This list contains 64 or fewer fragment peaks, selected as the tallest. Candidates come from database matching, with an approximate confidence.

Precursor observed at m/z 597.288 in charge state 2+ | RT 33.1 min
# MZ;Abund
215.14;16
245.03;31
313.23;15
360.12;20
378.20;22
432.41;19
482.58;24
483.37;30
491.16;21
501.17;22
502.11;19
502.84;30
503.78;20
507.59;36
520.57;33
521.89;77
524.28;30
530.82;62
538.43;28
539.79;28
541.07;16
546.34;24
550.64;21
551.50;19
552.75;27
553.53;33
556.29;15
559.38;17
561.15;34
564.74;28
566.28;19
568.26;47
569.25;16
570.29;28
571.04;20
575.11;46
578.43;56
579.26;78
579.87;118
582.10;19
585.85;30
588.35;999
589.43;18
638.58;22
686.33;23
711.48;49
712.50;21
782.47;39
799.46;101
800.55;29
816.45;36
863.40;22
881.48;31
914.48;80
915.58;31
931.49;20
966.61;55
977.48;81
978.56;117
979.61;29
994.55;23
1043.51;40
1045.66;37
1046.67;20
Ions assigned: 245.03 (y2-H2O), 360.12 (y3-H2O), 378.20 (y3), 491.16 (y4), 538.43 (b5-H2O), 556.29 (b5), 588.35 (p-H2O^2), 686.33 (b6-NH3), 799.46 (b7-NH3), 800.55 (b7-NH3 M+1), 816.45 (b7), 863.40 (y7-H2O), 881.48 (y7), 914.48 (b8-NH3), 915.58 (b8-NH3 M+1), 931.49 (b8), 977.48 (y8-NH3), 994.55 (y8), 1043.51 (b9-NH3)
First choice: QAIKDFLDED [99%]
PTMs: none; Formula: C52H80N12O20; Calculated monoisotopic mass: 1192.5612 Da; Bond coverage: 6 of 9; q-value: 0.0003; Neutral mass: 1192.561 Da; Stretches of unproven order: Q1-A2, K4-D5, E9-D10

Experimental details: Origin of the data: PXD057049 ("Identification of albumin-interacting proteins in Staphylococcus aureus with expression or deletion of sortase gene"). The biological material was derived from Staphylococcus aureus. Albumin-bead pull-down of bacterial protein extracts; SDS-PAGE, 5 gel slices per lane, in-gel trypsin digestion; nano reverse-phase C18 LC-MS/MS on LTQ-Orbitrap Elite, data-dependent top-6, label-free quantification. The sample: genotype: wild type; treatment: albumin bait; extract: albumin pull-down. Protease used: trypsin. Fragmentation by CID; spectra measured on LTQ Orbitrap Elite. Fragment masses are of low resolution, good to about 0.5 m/z.